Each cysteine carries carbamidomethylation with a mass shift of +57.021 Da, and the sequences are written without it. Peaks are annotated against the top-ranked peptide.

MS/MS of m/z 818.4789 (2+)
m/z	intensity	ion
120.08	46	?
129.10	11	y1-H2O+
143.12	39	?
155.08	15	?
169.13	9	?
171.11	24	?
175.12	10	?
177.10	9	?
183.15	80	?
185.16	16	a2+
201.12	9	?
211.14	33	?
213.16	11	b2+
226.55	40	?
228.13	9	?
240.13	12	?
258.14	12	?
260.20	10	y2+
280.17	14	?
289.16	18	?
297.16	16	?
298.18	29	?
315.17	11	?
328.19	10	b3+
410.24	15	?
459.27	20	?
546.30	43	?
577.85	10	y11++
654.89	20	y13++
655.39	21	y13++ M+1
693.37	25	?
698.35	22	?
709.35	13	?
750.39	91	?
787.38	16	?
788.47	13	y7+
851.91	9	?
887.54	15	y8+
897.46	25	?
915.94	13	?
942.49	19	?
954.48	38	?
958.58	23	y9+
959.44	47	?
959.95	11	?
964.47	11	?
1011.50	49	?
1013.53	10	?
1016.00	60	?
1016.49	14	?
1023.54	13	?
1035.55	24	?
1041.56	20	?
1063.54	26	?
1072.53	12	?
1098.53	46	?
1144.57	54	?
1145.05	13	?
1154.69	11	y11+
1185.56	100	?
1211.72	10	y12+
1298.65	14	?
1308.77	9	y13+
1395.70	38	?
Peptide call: VLDPGPVAVCVVAVLK, 0.90
Mods: only the fixed ones
Theoretical neutral mass: 1634.9429 Da
Matched intensity: 12%
Source protein: EF-hand domain-containing protein (Ferpe_1780, H9UE90)
Neutral mass: 1634.943 Da
Order not shown by the fragments: V1-L2, P6-V7, C10-V14, L15-K16

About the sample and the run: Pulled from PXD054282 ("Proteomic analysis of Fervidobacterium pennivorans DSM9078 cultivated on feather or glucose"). Sample source (organism): Fervidobacterium pennivorans DSM 9078. Recorded for this sample: strain: DSM 9078; genome: CP003260. Cleavage enzyme: trypsin. Run on Orbitrap Exploris 480.